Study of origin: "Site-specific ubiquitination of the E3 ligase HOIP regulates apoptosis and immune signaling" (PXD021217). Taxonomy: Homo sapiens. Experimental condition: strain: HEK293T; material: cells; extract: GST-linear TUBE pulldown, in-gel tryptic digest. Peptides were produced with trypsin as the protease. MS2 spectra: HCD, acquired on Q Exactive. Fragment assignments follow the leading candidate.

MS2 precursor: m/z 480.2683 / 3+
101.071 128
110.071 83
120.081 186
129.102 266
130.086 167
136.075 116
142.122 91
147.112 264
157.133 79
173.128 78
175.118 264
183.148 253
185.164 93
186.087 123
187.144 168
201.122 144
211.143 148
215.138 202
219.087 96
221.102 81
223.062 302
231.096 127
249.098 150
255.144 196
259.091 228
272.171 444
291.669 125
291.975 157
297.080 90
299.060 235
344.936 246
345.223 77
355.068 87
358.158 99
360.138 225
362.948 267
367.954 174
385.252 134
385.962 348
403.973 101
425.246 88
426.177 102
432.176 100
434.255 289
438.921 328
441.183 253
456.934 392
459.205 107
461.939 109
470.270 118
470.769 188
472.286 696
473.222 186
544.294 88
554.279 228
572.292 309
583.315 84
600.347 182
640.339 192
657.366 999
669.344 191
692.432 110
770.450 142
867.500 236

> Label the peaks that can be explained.
* 175.118 = y1 +R
* 272.171 = y2 +P
* 385.252 = y3 +I
* 472.286 = y4 +S
* 600.347 = y5 +Q
* 657.366 = y6 +G
* 770.450 = y7 +L
* 867.500 = y8 +P
* 434.255 = y8²⁺
* 215.138 = b2 +LT
* 473.222 = b4 +EE
* 572.292 = b5 +V
* 669.344 = b6 +P
* 255.144 = y2-NH3
* 583.315 = y5-NH3
* 291.669 = y5-H2O²⁺
* 640.339 = y6-NH3
* 425.246 = y8-H2O²⁺
* 554.279 = b5-H2O
* 187.144 = a2
* 544.294 = a5
* 173.128 = internal-SI-CO
* 183.148 = internal-PL-CO
* 186.087 = internal-GQ
* 201.122 = internal-SI
* 211.143 = internal-PL
* 231.096 = internal-TE
* 259.091 = internal-EE
* 358.158 = internal-EEV
* 360.138 = internal-TEE
* 459.205 = internal-TEEV
* 101.071 = Q immonium

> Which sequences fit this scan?
LTEEVPLGQSIPR (0.99)

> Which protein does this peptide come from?
E3 ubiquitin-protein ligase RNF31 (RNF31, Q96EP0), residues 1057 to 1069.

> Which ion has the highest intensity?
m/z 657.366 is y6: the last 6 residues (GQSIPR), charge 1+.

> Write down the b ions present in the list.
b2, b4, b5 and b6.

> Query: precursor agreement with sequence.
The m/z calculates to 480.2682, so the error is +0.2 ppm.